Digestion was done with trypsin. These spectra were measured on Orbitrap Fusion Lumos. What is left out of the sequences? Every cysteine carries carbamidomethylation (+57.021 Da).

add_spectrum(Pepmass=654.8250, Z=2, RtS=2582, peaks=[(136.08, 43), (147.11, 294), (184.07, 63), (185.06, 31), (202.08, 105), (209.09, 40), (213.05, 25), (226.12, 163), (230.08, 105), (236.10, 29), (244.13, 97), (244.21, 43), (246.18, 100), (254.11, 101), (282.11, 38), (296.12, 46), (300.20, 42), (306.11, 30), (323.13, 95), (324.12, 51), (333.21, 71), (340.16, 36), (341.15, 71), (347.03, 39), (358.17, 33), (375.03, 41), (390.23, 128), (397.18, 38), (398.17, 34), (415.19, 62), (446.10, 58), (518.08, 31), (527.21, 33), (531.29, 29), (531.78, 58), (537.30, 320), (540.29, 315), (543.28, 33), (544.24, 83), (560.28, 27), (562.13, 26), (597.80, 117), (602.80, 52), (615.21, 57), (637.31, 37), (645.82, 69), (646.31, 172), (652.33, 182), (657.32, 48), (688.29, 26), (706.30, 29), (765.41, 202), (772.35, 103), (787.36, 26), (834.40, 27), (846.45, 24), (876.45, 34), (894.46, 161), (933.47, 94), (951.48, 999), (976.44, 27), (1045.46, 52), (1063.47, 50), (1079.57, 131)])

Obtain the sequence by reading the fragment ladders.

Precursor at m/z 654.8250 and 2+, hence neutral mass 1307.635 Da.

Here is the y series, read from the C-terminus and starting from water plus a proton (19.018):
y1 147.11: +128.09 = K
y2 246.18: +99.07 = V
y3 333.21: +87.03 = S
y4 390.23: +57.02 = G
y5 537.30: +147.07 = F
y6 652.33: +115.03 = D
y7 765.41: +113.08 = L/I
y8 894.46: +129.05 = E
y9 951.48: +57.02 = G
y10 1079.57: +128.09 = K
Last y ion to whole peptide (MH+): 229.07 = a gap that could be D + N

b fragments, read from the N-terminus, starting with one proton (1.007):
b2 230.08: +229.07 = a gap that could be D + N
b3 358.17: +128.09 = K
b4 415.19: +57.02 = G
b5 544.24: +129.05 = E
b6 657.32: +113.08 = L/I
b7 772.35: +115.03 = D
b9 976.44: +204.09 = a gap that could be F + G
b10 1063.47: +87.03 = S
What remains between the final b ion and the whole peptide (MH+, less water)? 227.16 = a gap that could be K + V

Together the steps give <229.07>KGELDFGSVK, with each open stretch written as its mass. Each L may be isoleucine.

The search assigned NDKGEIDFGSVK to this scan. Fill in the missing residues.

ND weighs 229.070, for the gap of 229.07.
Peptide mass: 1307.636 Da (calculated).

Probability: 99%
Annotated peaks: 147.11 is y_1 | 246.18 is y_2 | 333.21 is y_3 | 390.23 is y_4 | 537.30 is y_5 | 652.33 is y_6 | 765.41 is y_7 | 894.46 is y_8 | 951.48 is y_9 | 1079.57 is y_10 | 540.29 is y_10(2+) | 597.80 is y_11(2+) | 230.08 is b_2 | 358.17 is b_3 | 415.19 is b_4 | 544.24 is b_5 | 657.32 is b_6 | 772.35 is b_7 | 976.44 is b_9 | 1063.47 is b_10 | 876.45 is y_8-H2O | 933.47 is y_9-H2O | 531.29 is y_10-H2O(2+) | 531.78 is y_10-NH3(2+) | 213.05 is b_2-NH3 | 340.16 is b_3-H2O | 341.15 is b_3-NH3 | 397.18 is b_4-H2O | 398.17 is b_4-NH3 | 527.21 is b_5-NH3 | 1045.46 is b_10-H2O | 202.08 is a_2 | 645.82 is precursor-H2O(2+) | 646.31 is precursor-NH3(2+) | 244.13 is internal DK